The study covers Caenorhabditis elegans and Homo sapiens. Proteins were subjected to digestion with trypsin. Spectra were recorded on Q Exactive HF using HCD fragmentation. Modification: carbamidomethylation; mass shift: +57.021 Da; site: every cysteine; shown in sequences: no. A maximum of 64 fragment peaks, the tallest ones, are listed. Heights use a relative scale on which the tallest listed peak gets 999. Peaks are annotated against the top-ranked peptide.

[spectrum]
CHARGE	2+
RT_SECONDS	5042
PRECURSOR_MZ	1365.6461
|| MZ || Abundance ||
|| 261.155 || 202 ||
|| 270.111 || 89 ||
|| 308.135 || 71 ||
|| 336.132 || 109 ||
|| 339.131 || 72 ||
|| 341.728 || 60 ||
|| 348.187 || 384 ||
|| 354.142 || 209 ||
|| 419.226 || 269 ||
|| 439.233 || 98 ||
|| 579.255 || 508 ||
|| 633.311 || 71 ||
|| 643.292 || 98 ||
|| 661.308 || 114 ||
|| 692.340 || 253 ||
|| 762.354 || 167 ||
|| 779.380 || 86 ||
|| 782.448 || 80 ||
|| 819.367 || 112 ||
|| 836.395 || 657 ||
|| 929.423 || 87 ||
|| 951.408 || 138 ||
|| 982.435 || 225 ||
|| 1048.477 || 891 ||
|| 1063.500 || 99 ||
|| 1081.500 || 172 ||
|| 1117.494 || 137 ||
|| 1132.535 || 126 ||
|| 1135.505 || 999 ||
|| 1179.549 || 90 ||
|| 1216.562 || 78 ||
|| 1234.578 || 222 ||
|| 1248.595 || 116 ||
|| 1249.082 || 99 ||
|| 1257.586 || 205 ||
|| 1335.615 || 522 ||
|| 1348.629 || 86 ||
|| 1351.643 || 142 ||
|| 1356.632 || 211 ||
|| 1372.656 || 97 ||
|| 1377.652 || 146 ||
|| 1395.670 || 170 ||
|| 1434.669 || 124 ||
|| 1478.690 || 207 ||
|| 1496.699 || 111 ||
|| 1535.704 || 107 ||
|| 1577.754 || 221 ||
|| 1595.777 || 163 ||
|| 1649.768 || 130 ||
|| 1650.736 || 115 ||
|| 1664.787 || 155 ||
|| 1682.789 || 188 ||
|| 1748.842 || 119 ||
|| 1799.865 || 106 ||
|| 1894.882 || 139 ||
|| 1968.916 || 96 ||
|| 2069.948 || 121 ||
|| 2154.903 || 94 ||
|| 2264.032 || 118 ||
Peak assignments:
ion	m/z
y3	261.155
y4	348.187
y5	419.226
y6	579.255
y7	692.340
y8	779.380
y9	836.395
y10	951.408
y11	1048.477
y12	1135.505
y13	1234.578
y14	1335.615
y15	1434.669
y17	1649.768
y18	1748.842
y20	1968.916
y21	2069.948
y23	2264.032
y23^2+	1132.535
y25^2+	1257.586
b3	354.142
b6	661.308
b7	762.354
b8	819.367
b9	982.435
b10	1081.500
b13	1395.670
b14	1496.699
b15	1595.777
b16	1682.789
b18	1894.882
y12-H2O	1117.494
y13-H2O	1216.562
y25-H2O^2+	1248.595
y25-NH3^2+	1249.082
b3-H2O	336.132
b6-H2O	643.292
b10-H2O	1063.500
b13-H2O	1377.652
b14-H2O	1478.690
b15-H2O	1577.754
b16-H2O	1664.787
a6	633.311
parent-H2O^2+	1356.632
Proposed sequence: TN(+0.98)HIGHTGYVNTVTVSPDGSLCASGGK, probability 0.95
Modifications: deamidation on N2 | Cleavages seen: 21 of 26 | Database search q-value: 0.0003 | Source protein: Small ribosomal subunit protein RACK1 (rack-1, Q21215) | Protein positions: 192-218 | Organism: Caenorhabditis elegans | Stretches of unproven order: T1-N2, G5-H6, N11-T12, G25-K27